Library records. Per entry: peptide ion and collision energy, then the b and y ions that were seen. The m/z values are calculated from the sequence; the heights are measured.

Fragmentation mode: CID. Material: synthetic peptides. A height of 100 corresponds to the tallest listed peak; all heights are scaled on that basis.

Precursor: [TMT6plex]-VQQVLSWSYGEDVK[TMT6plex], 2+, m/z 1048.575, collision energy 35
329.239 14 b1
376.276 33 y1
457.297 27 b2
475.344 100 y2
585.356 63 b3
590.371 25 y3
684.424 83 b4
719.414 7 y4
776.435 42 y5
797.508 89 b5
884.540 55 b6
939.498 40 y6
1026.531 87 y7
1070.620 16 b7
1157.652 28 b8
1212.610 50 y8
1299.642 90 y9
1320.715 6 b9
1377.736 7 b10
1412.726 71 y10
1506.779 19 b11
1511.794 19 y11
1621.806 79 b12
1639.853 11 y12
1720.874 16 b13
1767.911 15 y13

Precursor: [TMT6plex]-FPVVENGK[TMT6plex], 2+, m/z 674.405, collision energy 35
376.276 5 y1
377.239 38 b1
433.297 6 y2
474.291 2 b2
486.290 5 y7++
547.340 14 y3
573.360 10 b3
676.383 1 y4
775.451 14 y5
801.471 8 b5
874.520 3 y6
915.514 3 b6
971.572 100 y7
972.535 8 b7

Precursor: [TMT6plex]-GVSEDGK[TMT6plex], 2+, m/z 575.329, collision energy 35
287.192 9 b1
376.276 6 y1
386.260 12 b2
432.237 4 y6++
433.297 97 y2
473.292 9 b3
548.324 15 y3
602.335 10 b4
677.367 5 y4
717.362 100 b5
764.399 23 y5
774.383 3 b6
863.467 5 y6

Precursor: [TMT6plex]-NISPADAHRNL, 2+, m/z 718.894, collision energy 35
344.213 17 b1
402.246 2 y3
457.297 17 b2
518.275 3 b8++
539.305 4 y4
544.329 20 b3
596.325 13 b9++
610.342 100 y5
641.382 2 b4
653.347 13 b10++
712.419 2 b5
725.369 2 y6
827.446 93 b6
893.459 19 y8
898.483 8 b7
980.491 22 y9
1035.542 3 b8
1093.575 7 y10

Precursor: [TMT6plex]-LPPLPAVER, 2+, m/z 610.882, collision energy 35
175.119 1 y1
342.706 3 y6++
343.254 49 b1
440.307 18 b2
571.320 4 y5
650.444 6 b4
684.404 1 y6
781.457 4 y7
818.534 2 b6
878.509 100 y8
917.602 2 b7
1046.645 6 b8

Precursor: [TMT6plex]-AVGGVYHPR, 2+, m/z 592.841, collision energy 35
175.119 18 y1
272.172 21 y2
286.651 2 y4++
301.207 31 b1
336.185 1 y5++
364.696 2 y6++
393.206 2 y7++
400.276 28 b2
409.231 8 y3
442.741 6 y8++
457.297 31 b3
505.785 100 b8++
514.319 36 b4
572.294 44 y4
613.387 26 b5
671.362 7 y5
728.384 11 y6
776.450 55 b6
785.405 49 y7
884.474 40 y8
913.509 56 b7
1010.562 38 b8

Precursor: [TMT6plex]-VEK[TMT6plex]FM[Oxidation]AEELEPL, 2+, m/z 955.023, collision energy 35
655.365 4 b7++
719.886 11 b8++
776.428 15 b9++
790.908 1 y11++
800.404 1 y7
815.539 1 b3
840.950 100 b10++
889.476 11 b11++
1551.849 1 b9
1680.892 3 b10

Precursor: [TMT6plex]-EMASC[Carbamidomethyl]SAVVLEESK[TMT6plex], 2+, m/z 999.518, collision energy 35
359.213 27 b1
376.276 19 y1
463.308 49 y2
490.253 33 b2
561.290 37 b3
592.350 48 y3
648.322 23 b4
721.393 50 y4
808.353 24 b5
834.477 93 y5
895.385 33 b6
933.545 96 y6
1032.614 37 y7
1065.491 100 b8
1103.651 28 y8
1164.559 85 b9
1190.683 36 y9
1277.643 36 b10
1350.714 28 y10
1406.686 32 b11
1437.746 45 y11
1508.783 32 y12
1535.728 30 b12
1622.760 13 b13
1639.823 32 y13

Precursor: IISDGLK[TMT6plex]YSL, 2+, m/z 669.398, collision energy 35
219.134 2 y2
227.175 7 b2
314.207 2 b3
382.197 11 y3
426.773 1 y5++
429.234 6 b4
455.284 3 y6++
478.803 8 b7++
486.256 7 b5
512.797 10 y7++
556.313 52 y8++
560.334 46 b8++
599.340 13 b6
603.850 100 b9++
612.855 50 y9++
739.455 24 y4
852.539 5 y5
909.561 8 y6
956.598 26 b7
1024.588 7 y7
1111.620 18 y8
1119.661 5 b8

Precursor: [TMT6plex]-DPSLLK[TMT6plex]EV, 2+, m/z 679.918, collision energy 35
345.197 66 b1
507.823 2 y7++
529.282 4 b3
556.858 30 b6++
604.387 14 y3
621.379 37 b7++
642.366 8 b4
717.471 12 y4
755.450 10 b5
830.555 6 y5
917.587 4 y6
1014.640 100 y7
1112.708 1 b6